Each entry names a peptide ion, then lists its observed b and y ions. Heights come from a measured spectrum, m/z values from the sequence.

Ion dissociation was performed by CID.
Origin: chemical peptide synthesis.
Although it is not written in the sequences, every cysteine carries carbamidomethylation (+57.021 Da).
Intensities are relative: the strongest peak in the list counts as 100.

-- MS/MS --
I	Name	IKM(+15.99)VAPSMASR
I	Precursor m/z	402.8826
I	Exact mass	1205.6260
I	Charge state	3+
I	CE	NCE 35
167.0977 [1%] [y3 2+]
175.1190 [5%] [y1]
195.1145 [1%] [b3 2+]
232.6179 [4%] [y4 2+]
242.1863 [4%] [b2]
244.6487 [4%] [b4 2+]
262.1510 [9%] [y2]
276.1339 [2%] [y5 2+]
280.1673 [44%] [b5 2+]
324.6603 [100%] [y6 2+]
328.6936 [15%] [b6 2+]
333.1881 [38%] [y3]
360.1789 [16%] [y7 2+]
372.2097 [16%] [b7 2+]
389.2217 [4%] [b3]
437.7299 [19%] [b8 2+]
464.2286 [18%] [y4]
473.2484 [4%] [b9 2+]
488.2901 [28%] [b4]
516.7645 [2%] [b10 2+]
547.2783 [8%] [y10 2+]
551.2606 [14%] [y5]
559.3272 [64%] [b5]
648.3134 [41%] [y6]
656.3800 [1%] [b6]
719.3505 [1%] [y7]
743.4120 [5%] [b7]
874.4525 [1%] [b8]

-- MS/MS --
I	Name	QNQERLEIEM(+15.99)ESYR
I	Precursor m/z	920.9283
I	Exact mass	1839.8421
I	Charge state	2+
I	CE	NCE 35
338.1823 [5%] [y2]
371.1674 [3%] [b3]
425.2143 [62%] [y3]
472.2131 [1%] [y7 2+]
500.2100 [2%] [b4]
506.2645 [3%] [b8 2+]
536.7344 [4%] [y8 2+]
554.2569 [11%] [y4]
593.2764 [1%] [y9 2+]
644.3035 [1%] [b10 2+]
656.3110 [16%] [b5]
671.3270 [66%] [y10 2+]
701.2923 [69%] [y5]
735.8483 [9%] [y11 2+]
752.3408 [9%] [b12 2+]
769.3951 [5%] [b6]
799.8776 [9%] [y12 2+]
830.3349 [21%] [y6]
833.8725 [1%] [b13 2+]
898.4377 [67%] [b7]
943.4189 [45%] [y7]
1011.5218 [17%] [b8]
1072.4615 [12%] [y8]
1140.5643 [100%] [b9]
1185.5457 [23%] [y9]
1287.5997 [6%] [b10]
1341.6467 [8%] [y10]
1416.6423 [41%] [b11]
1470.6893 [1%] [y11]
1503.6744 [6%] [b12]
1666.7377 [14%] [b13]

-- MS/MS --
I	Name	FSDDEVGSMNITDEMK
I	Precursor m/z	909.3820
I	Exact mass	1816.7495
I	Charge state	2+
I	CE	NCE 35
278.1533 [1%] [y2]
350.1347 [1%] [b3]
407.1959 [2%] [y3]
465.1616 [5%] [b4]
491.2226 [1%] [y8 2+]
522.2228 [6%] [y4]
534.7386 [1%] [y9 2+]
563.2494 [1%] [y10 2+]
594.2042 [6%] [b5]
612.7836 [1%] [y11 2+]
623.2705 [20%] [y5]
677.3049 [1%] [y12 2+]
693.2726 [14%] [b6]
734.8184 [1%] [y13 2+]
736.3546 [7%] [y6]
750.2941 [3%] [b7]
792.3318 [2%] [y14 2+]
835.8478 [1%] [y15 2+]
837.3261 [3%] [b8]
850.3975 [22%] [y7]
968.3666 [5%] [b9]
981.4380 [16%] [y8]
1068.4700 [20%] [y9]
1082.4095 [2%] [b10]
1125.4915 [100%] [y10]
1195.4935 [10%] [b11]
1224.5599 [31%] [y11]
1296.5413 [3%] [b12]
1353.6025 [6%] [y12]
1411.5682 [4%] [b13]
1468.6294 [3%] [y13]
1540.6108 [3%] [b14]
1583.6564 [2%] [y14]
1670.6884 [1%] [y15]
1671.6512 [3%] [b15]

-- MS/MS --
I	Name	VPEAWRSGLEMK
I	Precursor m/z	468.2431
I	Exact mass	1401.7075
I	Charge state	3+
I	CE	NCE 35
147.1128 [3%] [y1]
197.1284 [3%] [b2]
204.1016 [1%] [y3 2+]
278.1533 [11%] [y2]
289.1544 [1%] [y5 2+]
326.1711 [1%] [b3]
332.6703 [1%] [y6 2+]
370.1979 [2%] [b6 2+]
397.2082 [3%] [b4]
407.1959 [2%] [y3]
410.7209 [4%] [y7 2+]
498.7667 [1%] [b9 2+]
503.7606 [2%] [y8 2+]
520.2800 [2%] [y4]
539.2791 [9%] [y9 2+]
563.2880 [24%] [b10 2+]
577.3014 [2%] [y5]
583.2875 [1%] [b5]
603.8004 [40%] [y10 2+]
628.8082 [5%] [b11 2+]
652.3268 [100%] [y11 2+]
664.3334 [2%] [y6]
739.3886 [1%] [b6]
820.4346 [1%] [y7]
826.4206 [1%] [b7]
883.4421 [1%] [b8]
996.5261 [1%] [b9]
1006.5139 [1%] [y8]
1125.5687 [1%] [b10]

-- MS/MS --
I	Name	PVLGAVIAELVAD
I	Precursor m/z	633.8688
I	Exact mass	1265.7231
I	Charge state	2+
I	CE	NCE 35
197.1284 [3%] [b2]
205.0819 [22%] [y2]
304.1503 [9%] [y3]
310.2125 [3%] [b3]
367.2340 [2%] [b4]
417.2344 [25%] [y4]
438.2711 [14%] [b5]
537.3395 [41%] [b6]
546.2770 [26%] [y5]
617.3141 [72%] [y6]
650.4236 [57%] [b7]
721.4607 [30%] [b8]
730.3981 [29%] [y7]
829.4666 [11%] [y8]
850.5033 [47%] [b9]
900.5037 [2%] [y9]
957.5251 [5%] [y10]
963.5873 [46%] [b10]
1062.6558 [100%] [b11]
1070.6093 [1%] [y11]
1133.6929 [2%] [b12]
1169.6776 [1%] [y12]

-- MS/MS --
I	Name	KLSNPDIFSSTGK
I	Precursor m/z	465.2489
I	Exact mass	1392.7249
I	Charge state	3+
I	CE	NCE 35
147.1128 [1%] [y1]
153.0946 [1%] [y3 2+]
165.1128 [1%] [b3 2+]
204.1343 [1%] [y2]
222.1343 [1%] [b4 2+]
240.1266 [2%] [y5 2+]
242.1863 [1%] [b2]
270.6606 [2%] [b5 2+]
305.1819 [7%] [y3]
313.6609 [43%] [y6 2+]
328.1741 [28%] [b6 2+]
329.2183 [3%] [b3]
370.2029 [11%] [y7 2+]
384.7162 [80%] [b7 2+]
392.2140 [12%] [y4]
443.2613 [17%] [b4]
458.2504 [1%] [b8 2+]
476.2427 [13%] [y9 2+]
479.2460 [62%] [y5]
501.7664 [10%] [b9 2+]
533.2642 [1%] [y10 2+]
540.3140 [1%] [b5]
545.2824 [3%] [b10 2+]
576.7802 [1%] [y11 2+]
595.8062 [2%] [b11 2+]
624.3170 [3%] [b12 2+]
626.3144 [100%] [y6]
633.3223 [1%] [y12 2+]
655.3409 [59%] [b6]
739.3985 [19%] [y7]
768.4250 [27%] [b7]
854.4254 [1%] [y8]
915.4935 [1%] [b8]
951.4782 [1%] [y9]
1002.5255 [1%] [b9]
1089.5575 [1%] [b10]

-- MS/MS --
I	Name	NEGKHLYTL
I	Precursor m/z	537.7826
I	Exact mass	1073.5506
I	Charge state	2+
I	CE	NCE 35
215.1082 [6%] [b4 2+]
233.1496 [63%] [y2]
244.0928 [34%] [b2]
301.1143 [6%] [b3]
340.1797 [3%] [b6 2+]
387.7291 [4%] [y6 2+]
396.2129 [22%] [y3]
416.2398 [35%] [y7 2+]
421.7114 [29%] [b7 2+]
429.2092 [5%] [b4]
472.2352 [96%] [b8 2+]
480.7611 [29%] [y8 2+]
509.2970 [16%] [y4]
566.2681 [4%] [b5]
646.3559 [19%] [y5]
679.3522 [42%] [b6]
774.4509 [8%] [y6]
831.4723 [100%] [y7]
842.4155 [96%] [b7]
943.4632 [4%] [b8]
960.5149 [1%] [y8]

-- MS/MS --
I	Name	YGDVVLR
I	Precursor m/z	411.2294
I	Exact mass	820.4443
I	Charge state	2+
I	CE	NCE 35
175.1190 [10%] [y1]
221.0921 [43%] [b2]
288.2030 [32%] [y2]
301.1870 [1%] [y5 2+]
329.6978 [1%] [y6 2+]
336.1190 [71%] [b3]
387.2714 [99%] [y3]
435.1874 [31%] [b4]
486.3398 [48%] [y4]
534.2559 [15%] [b5]
601.3668 [100%] [y5]
647.3399 [7%] [b6]
658.3882 [59%] [y6]

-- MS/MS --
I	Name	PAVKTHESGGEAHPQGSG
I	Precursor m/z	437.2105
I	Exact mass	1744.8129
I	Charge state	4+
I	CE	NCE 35
163.0713 [2%] [y2]
169.0972 [2%] [b2]
212.1272 [1%] [b6 3+]
220.0928 [1%] [y3]
268.1656 [1%] [b3]
303.1592 [1%] [b9 3+]
322.1664 [1%] [b10 3+]
327.1537 [1%] [y7 2+]
348.1514 [1%] [y4]
365.1806 [2%] [b11 3+]
382.2085 [3%] [b7 2+]
388.8596 [2%] [b12 3+]
396.2605 [1%] [b4]
417.1779 [5%] [y13 3+]
425.7245 [15%] [b8 2+]
445.2041 [1%] [y5]
448.6965 [1%] [y10 2+]
466.8969 [1%] [b14 3+]
482.7460 [3%] [b10 2+]
492.2125 [1%] [y11 2+]
509.5831 [37%] [b15 3+]
526.5816 [3%] [y16 3+]
528.5902 [28%] [b16 3+]
547.2673 [18%] [b11 2+]
557.6009 [100%] [b17 3+]
582.7858 [8%] [b12 2+]
634.3671 [1%] [b6]
651.3153 [1%] [b13 2+]
699.8417 [1%] [b14 2+]
782.3428 [1%] [y8]
896.3857 [1%] [y10]
1164.5643 [1%] [b12]